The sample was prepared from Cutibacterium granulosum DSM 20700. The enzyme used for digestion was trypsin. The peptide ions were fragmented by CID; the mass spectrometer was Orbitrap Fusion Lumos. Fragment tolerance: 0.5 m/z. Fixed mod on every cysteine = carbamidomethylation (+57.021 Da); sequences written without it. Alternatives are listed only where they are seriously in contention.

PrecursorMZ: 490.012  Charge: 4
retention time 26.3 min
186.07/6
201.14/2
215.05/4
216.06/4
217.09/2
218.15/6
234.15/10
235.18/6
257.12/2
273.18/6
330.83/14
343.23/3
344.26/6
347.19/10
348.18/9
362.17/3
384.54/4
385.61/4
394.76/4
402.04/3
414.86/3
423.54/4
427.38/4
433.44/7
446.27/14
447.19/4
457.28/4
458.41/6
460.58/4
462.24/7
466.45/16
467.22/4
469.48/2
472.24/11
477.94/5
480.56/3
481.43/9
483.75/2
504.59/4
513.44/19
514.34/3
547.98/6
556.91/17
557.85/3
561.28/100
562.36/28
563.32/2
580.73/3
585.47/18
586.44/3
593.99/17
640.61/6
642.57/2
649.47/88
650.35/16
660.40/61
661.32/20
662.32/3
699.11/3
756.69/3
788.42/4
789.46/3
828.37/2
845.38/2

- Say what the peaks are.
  {"201.14": "y2-NH3", "218.15": "y2", "257.12": "b2", "330.83": "y6++", "344.26": "a3", "347.19": "y3", "446.27": "y4", "447.19": "y4 M+1", "466.45": "b14+++ or y9++", "513.44": "b10++", "556.91": "b11++", "561.28": "y5", "562.36": "y5 M+1", "585.47": "b12++", "649.47": "b13++", "660.40": "y6", "661.32": "y6 M+1", "788.42": "y7", "789.46": "y7 M+1", "828.37": "y8-NH3", "845.38": "y8"}

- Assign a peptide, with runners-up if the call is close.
  #1 KKDPTIAEAASGQVDVEAK (confident, 99%)

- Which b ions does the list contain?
  b2, b10, b11, b12 and b13.

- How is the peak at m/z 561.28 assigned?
  m/z 561.28: y5, the last 5 residues (DVEAK), charge 1+.

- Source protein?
  RNA polymerase sigma factor SigA (sigA, A0A9X5LT10), residues 139 to 157.

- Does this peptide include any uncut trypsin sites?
  2 in total, after K1 and K2.